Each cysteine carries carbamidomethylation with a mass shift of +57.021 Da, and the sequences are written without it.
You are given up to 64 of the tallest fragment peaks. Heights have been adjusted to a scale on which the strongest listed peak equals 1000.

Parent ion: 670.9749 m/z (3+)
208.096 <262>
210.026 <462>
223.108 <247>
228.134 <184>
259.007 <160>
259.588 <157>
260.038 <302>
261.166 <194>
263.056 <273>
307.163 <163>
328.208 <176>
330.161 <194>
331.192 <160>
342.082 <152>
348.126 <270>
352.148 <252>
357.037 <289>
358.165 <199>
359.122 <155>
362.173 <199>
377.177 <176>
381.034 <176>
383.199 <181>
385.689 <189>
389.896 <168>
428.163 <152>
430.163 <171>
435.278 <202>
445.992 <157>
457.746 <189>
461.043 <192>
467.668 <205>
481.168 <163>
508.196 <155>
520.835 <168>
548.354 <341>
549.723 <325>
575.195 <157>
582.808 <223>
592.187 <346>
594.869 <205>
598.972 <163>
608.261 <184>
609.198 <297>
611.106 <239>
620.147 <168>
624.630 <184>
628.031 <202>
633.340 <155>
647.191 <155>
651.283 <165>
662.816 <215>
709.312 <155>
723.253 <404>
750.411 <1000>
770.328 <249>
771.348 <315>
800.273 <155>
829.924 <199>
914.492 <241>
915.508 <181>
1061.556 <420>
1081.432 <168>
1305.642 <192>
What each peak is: 548.354 -> y4; 750.411 -> y6; 723.253 -> b6; 592.187 -> b5-NH3; 1081.432 -> b9-NH3; 223.108 -> a2
Proposed sequence: SYDNENLDFYSDFILR (prob. 60%)
Observed mass: 2009.903 Da

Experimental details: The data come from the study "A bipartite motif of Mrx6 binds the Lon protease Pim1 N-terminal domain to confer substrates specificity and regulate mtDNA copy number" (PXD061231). Sample: Saccharomyces cerevisiae. Conditions of this sample: material: mitochondria. enzyme=trypsin. Instrument: impact II. Note that fragments of known charge are reported as if singly charged.